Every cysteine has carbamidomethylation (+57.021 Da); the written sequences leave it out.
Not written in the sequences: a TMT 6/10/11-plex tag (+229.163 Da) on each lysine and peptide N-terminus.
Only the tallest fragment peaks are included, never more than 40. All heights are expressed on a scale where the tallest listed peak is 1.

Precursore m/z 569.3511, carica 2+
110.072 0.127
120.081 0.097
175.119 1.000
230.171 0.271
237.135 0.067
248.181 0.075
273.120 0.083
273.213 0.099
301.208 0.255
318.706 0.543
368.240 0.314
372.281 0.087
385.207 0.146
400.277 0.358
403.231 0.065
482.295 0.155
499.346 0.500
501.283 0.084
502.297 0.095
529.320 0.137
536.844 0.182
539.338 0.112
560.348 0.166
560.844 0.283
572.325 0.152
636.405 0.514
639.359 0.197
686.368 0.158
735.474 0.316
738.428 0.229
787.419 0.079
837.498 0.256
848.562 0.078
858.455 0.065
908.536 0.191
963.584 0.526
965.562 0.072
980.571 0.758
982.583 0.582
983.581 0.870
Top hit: AVVHVIDR (99%)
Modified residues: only the fixed ones
Chemical formula: C48[13C]4H89N14[15N]O13
Theoretical neutral mass: 1136.6869 Da
Error: +0.7 ppm
Matched intensity: 64%
Cleavages seen: 7 of 7
Organism: Chlamydomonas reinhardtii
Neutral mass: 1136.688 Da
Order not shown by the fragments: none
Ions assigned:
110.072 0.127 = H immonium
120.081 0.097 = none
175.119 1.000 = y1
230.171 0.271 = intact tag
237.135 0.067 = VH internal
248.181 0.075 = none
273.120 0.083 = y2-NH3
273.213 0.099 = a1
301.208 0.255 = b1
318.706 0.543 = b4++
368.240 0.314 = b5++
372.281 0.087 = a2
385.207 0.146 = none
400.277 0.358 = b2
403.231 0.065 = y3
482.295 0.155 = b7++
499.346 0.500 = b3
501.283 0.084 = none
502.297 0.095 = y4
529.320 0.137 = none
536.844 0.182 = none
539.338 0.112 = none
560.348 0.166 = prec-H2O++
560.844 0.283 = prec-NH3++
572.325 0.152 = none
636.405 0.514 = b4
639.359 0.197 = y5
686.368 0.158 = none
735.474 0.316 = b5
738.428 0.229 = y6
787.419 0.079 = none
837.498 0.256 = y7
848.562 0.078 = b6
858.455 0.065 = none
908.536 0.191 = none
963.584 0.526 = b7
965.562 0.072 = none
980.571 0.758 = none
982.583 0.582 = none
983.581 0.870 = none

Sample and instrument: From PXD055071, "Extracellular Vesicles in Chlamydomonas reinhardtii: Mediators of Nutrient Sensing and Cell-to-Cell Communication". The specimen is from Chlamydomonas reinhardtii. Conditions of this sample: material: extracellular vesicles from culture medium. The digestion used trypsin. Spectra from Orbitrap Fusion, fragmentation method HCD.